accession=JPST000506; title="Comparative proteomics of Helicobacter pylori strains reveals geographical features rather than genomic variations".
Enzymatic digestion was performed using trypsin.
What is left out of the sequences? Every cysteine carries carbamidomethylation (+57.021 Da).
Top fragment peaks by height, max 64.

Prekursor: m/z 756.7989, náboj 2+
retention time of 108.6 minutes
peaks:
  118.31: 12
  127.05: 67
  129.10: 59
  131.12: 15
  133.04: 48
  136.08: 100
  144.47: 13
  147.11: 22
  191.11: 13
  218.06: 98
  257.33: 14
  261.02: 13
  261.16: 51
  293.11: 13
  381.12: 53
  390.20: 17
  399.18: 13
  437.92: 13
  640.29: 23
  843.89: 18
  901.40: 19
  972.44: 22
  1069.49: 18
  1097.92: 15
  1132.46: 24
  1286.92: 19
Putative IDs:
1. CGYCAFNSYENK (very strong, 99%)
Modifications: only the fixed ones
Chemical formula: C64H89N17O22S2
Calculated mass: 1511.5810 Da
Precursor mass error: +1.5 ppm
Cleavages seen: 8 of 11
Neutral mass: 1511.583 Da
Residues the ladder does not order: C1-G2, F6-N7, S8-Y9
Fragment annotation: 129.10 y1-H2O; 133.04 a1; 136.08 Imm-Y; 147.11 y1; 218.06 b2; 261.16 y2; 293.11 int(YE); 381.12 b3; 390.20 y3; 640.29 y5; 901.40 y7; 972.44 y8; 1132.46 y9